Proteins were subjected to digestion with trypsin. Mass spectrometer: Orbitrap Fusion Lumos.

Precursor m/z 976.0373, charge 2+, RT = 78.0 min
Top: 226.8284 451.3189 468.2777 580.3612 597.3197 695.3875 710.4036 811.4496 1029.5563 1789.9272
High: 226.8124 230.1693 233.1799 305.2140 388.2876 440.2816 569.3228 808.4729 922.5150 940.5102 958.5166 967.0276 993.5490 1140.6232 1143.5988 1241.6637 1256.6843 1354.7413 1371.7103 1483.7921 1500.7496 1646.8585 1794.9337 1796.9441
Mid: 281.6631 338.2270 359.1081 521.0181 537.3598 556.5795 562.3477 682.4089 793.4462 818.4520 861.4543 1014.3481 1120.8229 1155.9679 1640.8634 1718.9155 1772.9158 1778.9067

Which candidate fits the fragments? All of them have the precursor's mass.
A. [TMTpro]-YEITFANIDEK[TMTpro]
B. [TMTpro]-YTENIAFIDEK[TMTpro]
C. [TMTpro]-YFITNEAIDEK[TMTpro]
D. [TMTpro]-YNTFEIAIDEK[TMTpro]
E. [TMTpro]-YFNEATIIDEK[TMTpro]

Answer: A
Totals of matched b and y ions: 20 for A, 11 for B, 10 for C, 10 for D and 10 for E.

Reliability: 0.99
Labelled peaks: 597.32 b2; 580.36 y2; 710.40 b3; 695.39 y3; 468.28 b1; 811.45 b4; 451.32 y1; 1029.56 b6; 1143.60 b7; 993.55 y6; 1241.66 y8; 922.52 y5; 1140.62 y7; 958.52 b5; 305.21 intact tag; 1256.68 b8; 1371.71 b9; 808.47 y4; 440.28 a1; 1354.74 y9; 1483.79 y10; 569.32 a2; 967.03 precursor-H2O^2; 940.51 b5-H2O; 1500.75 b10; 682.41 a3; 562.35 y2-H2O; 793.45 b4-H2O